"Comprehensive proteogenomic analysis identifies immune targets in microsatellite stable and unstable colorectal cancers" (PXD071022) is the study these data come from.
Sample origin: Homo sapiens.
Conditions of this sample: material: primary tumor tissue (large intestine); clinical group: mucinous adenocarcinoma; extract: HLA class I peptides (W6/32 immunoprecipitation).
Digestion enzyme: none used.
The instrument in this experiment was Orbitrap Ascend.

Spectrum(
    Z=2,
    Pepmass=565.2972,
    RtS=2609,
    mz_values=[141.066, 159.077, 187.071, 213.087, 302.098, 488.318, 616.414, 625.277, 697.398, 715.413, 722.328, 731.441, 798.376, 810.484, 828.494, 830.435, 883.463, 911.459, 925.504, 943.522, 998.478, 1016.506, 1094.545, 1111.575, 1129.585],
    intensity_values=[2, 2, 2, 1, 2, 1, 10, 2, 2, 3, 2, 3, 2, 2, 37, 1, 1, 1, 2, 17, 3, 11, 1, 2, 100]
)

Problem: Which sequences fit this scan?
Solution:
1. GEDPDKRISI (very strong, 99%)

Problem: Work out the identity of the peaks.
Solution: a_2 159.077, b_2 187.071, b_3 302.098, y_4 488.318, y_5 616.414, internal PDKRIS 697.398, y_6 731.441, b_7 798.376, y_7-H2O 810.484, y_7 828.494, a_8 883.463, b_8 911.459, y_8-H2O 925.504, y_8 943.522, p 1129.585